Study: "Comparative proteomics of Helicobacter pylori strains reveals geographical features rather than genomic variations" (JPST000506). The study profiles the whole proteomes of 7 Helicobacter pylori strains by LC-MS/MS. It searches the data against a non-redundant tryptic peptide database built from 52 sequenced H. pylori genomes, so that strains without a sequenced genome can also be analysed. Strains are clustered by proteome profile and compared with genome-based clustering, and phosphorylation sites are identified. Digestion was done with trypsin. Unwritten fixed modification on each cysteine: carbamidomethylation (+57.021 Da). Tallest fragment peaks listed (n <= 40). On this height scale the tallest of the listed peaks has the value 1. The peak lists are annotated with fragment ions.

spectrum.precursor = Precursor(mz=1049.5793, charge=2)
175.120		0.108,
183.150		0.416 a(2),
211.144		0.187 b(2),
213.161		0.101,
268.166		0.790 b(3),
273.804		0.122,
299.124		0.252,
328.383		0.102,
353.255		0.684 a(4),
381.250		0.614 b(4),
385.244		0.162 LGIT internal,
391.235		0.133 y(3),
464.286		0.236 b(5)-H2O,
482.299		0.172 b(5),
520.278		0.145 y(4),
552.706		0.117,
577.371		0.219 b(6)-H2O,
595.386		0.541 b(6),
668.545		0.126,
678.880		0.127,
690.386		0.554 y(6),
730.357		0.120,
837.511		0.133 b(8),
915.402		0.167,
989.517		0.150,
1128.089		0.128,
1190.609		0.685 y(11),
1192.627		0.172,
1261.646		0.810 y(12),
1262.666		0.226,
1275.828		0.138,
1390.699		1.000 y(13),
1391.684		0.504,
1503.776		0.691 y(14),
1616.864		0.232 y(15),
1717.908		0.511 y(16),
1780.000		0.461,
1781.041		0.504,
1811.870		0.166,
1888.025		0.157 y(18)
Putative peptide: PLGITLLEASNGLEGLEMLK
ID confidence: confident
Matched intensity: 71% | Bonds covered: 11 of 19 | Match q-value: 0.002 | Neutral mass: 2097.144 Da | Stretches of unproven order: P1-L2, S10-E14, G15-L16, M18-K20